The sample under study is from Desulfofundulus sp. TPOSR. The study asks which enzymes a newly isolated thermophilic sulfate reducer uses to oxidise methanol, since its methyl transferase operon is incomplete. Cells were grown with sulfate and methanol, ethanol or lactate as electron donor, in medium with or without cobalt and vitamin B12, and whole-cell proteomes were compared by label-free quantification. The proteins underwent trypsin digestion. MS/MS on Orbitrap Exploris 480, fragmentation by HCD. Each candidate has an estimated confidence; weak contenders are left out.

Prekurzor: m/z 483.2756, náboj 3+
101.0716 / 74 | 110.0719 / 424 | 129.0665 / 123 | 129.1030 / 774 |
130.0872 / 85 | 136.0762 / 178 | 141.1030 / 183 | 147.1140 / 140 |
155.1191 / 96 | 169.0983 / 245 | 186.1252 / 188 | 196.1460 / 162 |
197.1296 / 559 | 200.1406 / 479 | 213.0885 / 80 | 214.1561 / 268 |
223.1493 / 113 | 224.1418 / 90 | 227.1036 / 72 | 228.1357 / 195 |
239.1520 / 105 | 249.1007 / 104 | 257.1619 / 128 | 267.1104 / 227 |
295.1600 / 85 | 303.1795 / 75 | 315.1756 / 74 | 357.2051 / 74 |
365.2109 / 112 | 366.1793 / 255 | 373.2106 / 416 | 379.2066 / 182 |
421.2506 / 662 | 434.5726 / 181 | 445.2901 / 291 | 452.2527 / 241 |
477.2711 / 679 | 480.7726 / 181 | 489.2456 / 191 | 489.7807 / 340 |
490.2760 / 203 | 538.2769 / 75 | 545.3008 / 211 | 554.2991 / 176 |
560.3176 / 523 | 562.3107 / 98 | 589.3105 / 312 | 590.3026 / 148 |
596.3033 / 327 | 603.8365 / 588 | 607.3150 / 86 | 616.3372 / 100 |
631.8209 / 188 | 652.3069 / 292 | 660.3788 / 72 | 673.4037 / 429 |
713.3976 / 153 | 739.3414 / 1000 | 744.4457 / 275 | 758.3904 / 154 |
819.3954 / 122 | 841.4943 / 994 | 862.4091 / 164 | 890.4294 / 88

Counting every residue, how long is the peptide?
It has 13 residues.

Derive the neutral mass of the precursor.
1446.805 Da, i.e. (m/z − 1.00728) × 3.

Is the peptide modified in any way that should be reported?
No, nothing to report.

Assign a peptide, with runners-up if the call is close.
QIVEHPALDAARK - secure

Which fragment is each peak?
841.4943 -> y8; 129.1030 -> y1-H2O; 477.2711 -> prec-H2O+++; 421.2506 -> y8++; 603.8365 -> y11++; 560.3176 -> y5; 673.4037 -> y6; 110.0719 -> H immonium; 489.7807 -> y9++; 589.3105 -> b5-H2O; 445.2901 -> y4; 744.4457 -> y7; 214.1561 -> a2; 366.1793 -> int(VEH); 169.0983 -> int(PA); 452.2527 -> b4-H2O; 267.1104 -> int(EH); 545.3008 -> y10-H2O++; 141.1030 -> int(PA-CO); 379.2066 -> b7-H2O++; 480.7726 -> y9-H2O++; 554.2991 -> y10++; 758.3904 -> b7-NH3; 590.3026 -> b5-NH3; 147.1140 -> y1; 223.1493 -> y4++; 249.1007 -> int(EH-H2O); 224.1418 -> b2-H2O; 295.1600 -> b5-H2O++; 130.0872 -> y1-NH3; 101.0716 -> a1; 660.3788 -> y12++

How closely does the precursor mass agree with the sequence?
Using the theoretical m/z of 483.2720, one obtains an error of +7.4 ppm.